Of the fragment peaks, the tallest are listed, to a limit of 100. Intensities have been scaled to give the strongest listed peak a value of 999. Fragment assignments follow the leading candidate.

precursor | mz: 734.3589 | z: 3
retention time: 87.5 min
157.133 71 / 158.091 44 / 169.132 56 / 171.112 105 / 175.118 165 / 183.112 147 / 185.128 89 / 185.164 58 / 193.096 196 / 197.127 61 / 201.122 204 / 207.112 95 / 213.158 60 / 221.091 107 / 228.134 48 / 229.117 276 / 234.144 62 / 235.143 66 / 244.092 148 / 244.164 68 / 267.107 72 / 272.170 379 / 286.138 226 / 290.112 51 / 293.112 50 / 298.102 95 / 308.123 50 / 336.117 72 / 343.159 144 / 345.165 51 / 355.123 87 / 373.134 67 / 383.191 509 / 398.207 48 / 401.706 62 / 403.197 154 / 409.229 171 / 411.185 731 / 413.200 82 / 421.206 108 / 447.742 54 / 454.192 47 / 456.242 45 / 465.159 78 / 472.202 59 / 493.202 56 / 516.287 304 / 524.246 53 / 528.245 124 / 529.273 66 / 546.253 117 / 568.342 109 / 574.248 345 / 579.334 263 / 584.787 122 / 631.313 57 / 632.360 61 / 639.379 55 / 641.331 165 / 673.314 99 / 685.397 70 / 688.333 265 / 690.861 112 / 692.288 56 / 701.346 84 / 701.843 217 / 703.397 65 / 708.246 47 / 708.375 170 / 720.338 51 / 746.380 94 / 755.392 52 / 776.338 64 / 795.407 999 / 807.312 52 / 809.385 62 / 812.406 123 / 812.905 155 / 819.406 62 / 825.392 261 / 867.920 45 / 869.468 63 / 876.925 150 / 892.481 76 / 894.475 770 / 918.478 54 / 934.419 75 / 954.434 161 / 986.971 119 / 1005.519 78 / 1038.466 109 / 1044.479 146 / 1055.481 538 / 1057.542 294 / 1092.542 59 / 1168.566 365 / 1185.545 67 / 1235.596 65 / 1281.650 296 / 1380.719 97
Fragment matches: 175.118 -> y1 +R, 516.287 -> y5, 631.313 -> y6 +D, 688.333 -> y7 +G, 825.392 -> y8 +H, 413.200 -> y8^2+, 954.434 -> y9 +E, 1055.481 -> y10 +T, 528.245 -> y10^2+, 1168.566 -> y11 +I, 584.787 -> y11^2+, 1281.650 -> y12 +L, 641.331 -> y12^2+, 1380.719 -> y13 +V, 690.861 -> y13^2+, 812.406 -> y15^2+ +DQ, 876.925 -> y16^2+ +E, 986.971 -> y18^2+ +GY, 1044.479 -> y19^2+ +D, 229.117 -> b2 +ID, 286.138 -> b3 +G, 158.091 -> y1-NH3, 746.380 -> y14-NH3^2+, 867.920 -> y16-H2O^2+, 201.122 -> a2, 336.117 -> int. DGY, 343.159 -> int. DQV, 355.123 -> int. EDQ-H2O, 373.134 -> int. EDQ, 456.242 -> int. DQVL, 465.159 -> int. DGYE, 472.202 -> int. EDQV, 812.905 -> y15^2+ isotope
Sequence: IDGYEDQVLITEHGDLGNGR (0.90)
Modifications: none; Molecular formula: C93H145N27O35; Calculated mass: 2200.0396 Da; Bonds covered: 15 of 19; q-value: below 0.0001; Source protein: F-actin-capping protein subunit alpha (capza1a, A0A671TFN8); Protein positions: 78-97; Precursor neutral mass: 2200.055 Da

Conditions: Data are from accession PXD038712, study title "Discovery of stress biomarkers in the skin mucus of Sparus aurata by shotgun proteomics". Sample species: Sparus aurata. The sample: material: skin mucus; treatment: hypoxia. The digestion used trypsin. MS instrument: Q Exactive.